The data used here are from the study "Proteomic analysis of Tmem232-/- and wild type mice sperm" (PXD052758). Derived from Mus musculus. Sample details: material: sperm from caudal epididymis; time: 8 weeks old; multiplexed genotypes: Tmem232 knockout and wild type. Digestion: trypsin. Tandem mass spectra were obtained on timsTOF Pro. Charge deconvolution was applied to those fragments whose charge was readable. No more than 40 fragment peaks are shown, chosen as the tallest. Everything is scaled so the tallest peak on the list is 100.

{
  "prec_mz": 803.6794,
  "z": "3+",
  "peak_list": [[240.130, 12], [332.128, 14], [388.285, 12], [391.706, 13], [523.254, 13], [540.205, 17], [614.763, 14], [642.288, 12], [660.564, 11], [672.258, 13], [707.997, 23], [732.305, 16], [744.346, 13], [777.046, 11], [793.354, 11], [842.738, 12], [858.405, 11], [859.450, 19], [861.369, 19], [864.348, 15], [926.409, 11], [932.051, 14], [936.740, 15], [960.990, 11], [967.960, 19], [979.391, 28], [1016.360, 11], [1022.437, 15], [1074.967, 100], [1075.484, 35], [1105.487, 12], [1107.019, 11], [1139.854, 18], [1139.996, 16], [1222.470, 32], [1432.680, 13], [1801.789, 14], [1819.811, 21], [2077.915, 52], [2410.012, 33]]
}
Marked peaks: 864.348 -> y8, 979.391 -> y9 +D, 1222.470 -> y11 +NE, 732.305 -> y13++ +QI, 1819.811 -> y16 +VKE, 2077.915 -> y18 +EE, 1074.967 -> y19++ +A, 332.128 -> b3 +MEA, 1801.789 -> y16-H2O, 642.288 -> b11-H2O++
Potential peptides:
1. MEAEEVKEQINEDTEEDGGEK (fairly confident)
Mods: none | Elemental formula: C96H153N25O45S | Precursor mass error: -0.4 ppm | Share of listed intensity explained: 40% | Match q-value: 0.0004 | Source protein: High mobility group nucleosome-binding domain-containing protein 5 (Hmgn5, Q9JL35) | Residues: 92-112 | Protein's organism: Mus musculus | Order not fixed by the main ion series: M1-E2, V6-E8, Q9-I10, N11-E12, T14-K21